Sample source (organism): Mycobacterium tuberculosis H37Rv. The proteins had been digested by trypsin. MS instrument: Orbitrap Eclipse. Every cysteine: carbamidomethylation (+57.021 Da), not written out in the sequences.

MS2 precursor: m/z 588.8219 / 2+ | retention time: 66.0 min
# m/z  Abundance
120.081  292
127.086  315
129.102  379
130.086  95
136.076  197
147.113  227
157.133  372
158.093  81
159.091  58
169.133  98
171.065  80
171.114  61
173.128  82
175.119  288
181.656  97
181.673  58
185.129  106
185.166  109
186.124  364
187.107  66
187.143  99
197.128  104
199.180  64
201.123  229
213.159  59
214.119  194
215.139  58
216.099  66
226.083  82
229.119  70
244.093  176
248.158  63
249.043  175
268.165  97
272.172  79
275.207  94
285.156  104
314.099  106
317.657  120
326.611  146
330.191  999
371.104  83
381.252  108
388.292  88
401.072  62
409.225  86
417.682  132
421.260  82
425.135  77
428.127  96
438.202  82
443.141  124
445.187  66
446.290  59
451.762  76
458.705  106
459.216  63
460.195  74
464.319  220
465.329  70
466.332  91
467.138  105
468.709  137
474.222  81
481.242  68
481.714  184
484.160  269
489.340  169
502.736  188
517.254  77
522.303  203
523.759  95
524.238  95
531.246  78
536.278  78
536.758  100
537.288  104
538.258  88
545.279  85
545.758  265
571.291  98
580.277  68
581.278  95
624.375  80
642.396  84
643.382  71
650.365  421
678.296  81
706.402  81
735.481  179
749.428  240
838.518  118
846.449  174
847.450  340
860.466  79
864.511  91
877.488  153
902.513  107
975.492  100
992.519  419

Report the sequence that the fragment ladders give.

The 2+ precursor at m/z 588.8219 corresponds to a neutral mass of 1175.629 Da.

The y ladder begins at 19.018 (water plus a proton) and is read from the C-terminus:
y1 175.119: +156.101 = R
y3 409.225: +234.106 = perhaps A + Y, or F + S, or H + P (order unknown)
y4 522.303: +113.078 = L/I
y5 650.365: +128.062 = Q
y6 749.428: +99.063 = V
y7 877.488: +128.060 = Q
y8 992.519: +115.031 = D
Gap from the last y ion to MH+: 184.12 = perhaps A + L/I (order unknown)

Reading, N- to C-terminus: {184.12}DQVQL{234.106}R (unresolved stretches are given as masses). L = Leu or Ile.

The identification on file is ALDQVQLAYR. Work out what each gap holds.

184.12: AL, 184.121 by calculation
234.106: AY, 234.100 by calculation
Total: 1175.630 Da calculated, 1175.629 Da from the precursor.

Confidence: 99%
Interpreted peaks: y1 175.119 | y3 409.225 | y4 522.303 | y5 650.365 | y6 749.428 | y7 877.488 | y8 992.519 | b2 185.129 | y1-NH3 158.093 | y7-NH3 860.466 | y8-NH3 975.492 | a2 157.133 | Imm-Y 136.076